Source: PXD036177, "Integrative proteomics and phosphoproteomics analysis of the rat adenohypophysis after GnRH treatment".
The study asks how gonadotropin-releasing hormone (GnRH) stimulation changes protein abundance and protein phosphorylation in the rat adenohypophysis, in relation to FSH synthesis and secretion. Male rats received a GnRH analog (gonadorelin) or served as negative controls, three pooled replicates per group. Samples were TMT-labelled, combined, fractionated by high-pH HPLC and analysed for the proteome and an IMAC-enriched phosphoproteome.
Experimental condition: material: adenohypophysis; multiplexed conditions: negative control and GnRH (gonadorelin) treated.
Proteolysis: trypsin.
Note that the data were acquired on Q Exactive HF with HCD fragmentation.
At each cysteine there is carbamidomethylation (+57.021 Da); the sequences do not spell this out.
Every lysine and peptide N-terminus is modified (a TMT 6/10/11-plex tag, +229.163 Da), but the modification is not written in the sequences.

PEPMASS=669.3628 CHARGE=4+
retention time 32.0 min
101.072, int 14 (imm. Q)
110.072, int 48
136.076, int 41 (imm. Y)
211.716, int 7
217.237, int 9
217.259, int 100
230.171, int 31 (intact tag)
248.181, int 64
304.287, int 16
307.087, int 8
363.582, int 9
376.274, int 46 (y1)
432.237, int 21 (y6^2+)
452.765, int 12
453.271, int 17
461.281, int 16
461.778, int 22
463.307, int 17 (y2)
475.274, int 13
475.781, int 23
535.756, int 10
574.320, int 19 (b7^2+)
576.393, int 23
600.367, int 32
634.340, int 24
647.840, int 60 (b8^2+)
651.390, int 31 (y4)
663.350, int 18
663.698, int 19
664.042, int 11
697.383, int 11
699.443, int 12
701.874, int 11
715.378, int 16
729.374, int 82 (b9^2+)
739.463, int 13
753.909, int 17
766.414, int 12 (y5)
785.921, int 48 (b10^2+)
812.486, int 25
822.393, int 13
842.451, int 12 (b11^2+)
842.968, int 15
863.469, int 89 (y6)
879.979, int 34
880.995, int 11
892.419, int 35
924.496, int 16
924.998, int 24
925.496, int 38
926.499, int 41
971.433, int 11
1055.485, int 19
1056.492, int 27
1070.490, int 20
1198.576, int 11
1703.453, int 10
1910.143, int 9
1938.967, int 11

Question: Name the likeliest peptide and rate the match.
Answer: KGGETSEM[Oxidation]YLIQPDTSSK
ID confidence: 99%
Competing matches: -

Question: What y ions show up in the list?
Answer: y1, y2, y4, y5 and y6.

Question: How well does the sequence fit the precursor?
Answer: Referenced to the computed m/z of 669.3608, the error is +3.0 ppm.

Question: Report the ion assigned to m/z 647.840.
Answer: m/z 647.840 is b8^2+: the first 8 residues (KGGETSEM), charge 2+.